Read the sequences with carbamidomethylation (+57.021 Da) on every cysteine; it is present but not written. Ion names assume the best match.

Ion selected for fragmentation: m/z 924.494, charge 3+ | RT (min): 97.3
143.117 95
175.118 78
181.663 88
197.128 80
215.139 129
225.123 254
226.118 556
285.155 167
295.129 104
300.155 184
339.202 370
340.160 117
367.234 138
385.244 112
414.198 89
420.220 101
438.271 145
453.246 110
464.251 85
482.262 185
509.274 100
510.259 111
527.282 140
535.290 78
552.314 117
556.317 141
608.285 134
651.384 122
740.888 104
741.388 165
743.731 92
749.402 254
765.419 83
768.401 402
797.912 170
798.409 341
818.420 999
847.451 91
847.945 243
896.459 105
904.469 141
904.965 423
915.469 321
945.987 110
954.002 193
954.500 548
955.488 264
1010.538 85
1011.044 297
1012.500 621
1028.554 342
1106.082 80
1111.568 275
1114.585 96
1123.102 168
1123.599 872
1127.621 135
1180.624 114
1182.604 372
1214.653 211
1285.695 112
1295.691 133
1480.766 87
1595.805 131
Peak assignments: 175.12 y1, 215.14 a2, 225.12 b2-H2O, 285.16 int. GLN, 300.16 b3, 339.20 int. PQI, 340.16 int. NPQ, 420.22 y4, 438.27 int. PQIV, 453.25 int. LNPQ, 509.27 b5-H2O, 510.26 b5-NH3, 527.28 b5, 552.31 int. PQIVN, 608.29 y6, 651.38 int. PQIVNV, 740.89 y16++, 741.39 y16++ M+1, 797.91 y17++, 818.42 y8, 847.45 y18++, 904.47 y19++, 954.00 y20++, 955.49 y9, 1010.54 y21++, 1012.50 y10, 1111.57 y11, 1114.59 y23-NH3++, 1123.10 y23++, 1182.60 y12, 1295.69 y13, 1480.77 y16
Interpretation: ELGLNPQIVNVNGGAIAVGHPLGMSGTR (99%)
Modifications: none
Formula: C119H199N37O37S
Calculated mass: 2770.4548 Da
Matched intensity: 48%
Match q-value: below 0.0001
Protein match: Probable acetyl-CoA acetyltransferase (fadA4, P9WG69)
Organism: Mycobacterium tuberculosis
Order not fixed by the main ion series: E1-G3, L4-N5, P6-Q7, G13-A15, P21-L22, G23-M24, S25-T27
Looks chimeric with: FDETAASVLFPDNPVAR (2+), giving 556.32 y5, 768.40 y7, 915.47 y8, 1028.55 y9, 1127.62 y10, 1214.65 y11, 1285.70 y12

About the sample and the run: The specimen is from Mycobacterium tuberculosis H37Rv. The proteins were cleaved with trypsin. For these measurements the instrument was Orbitrap Eclipse.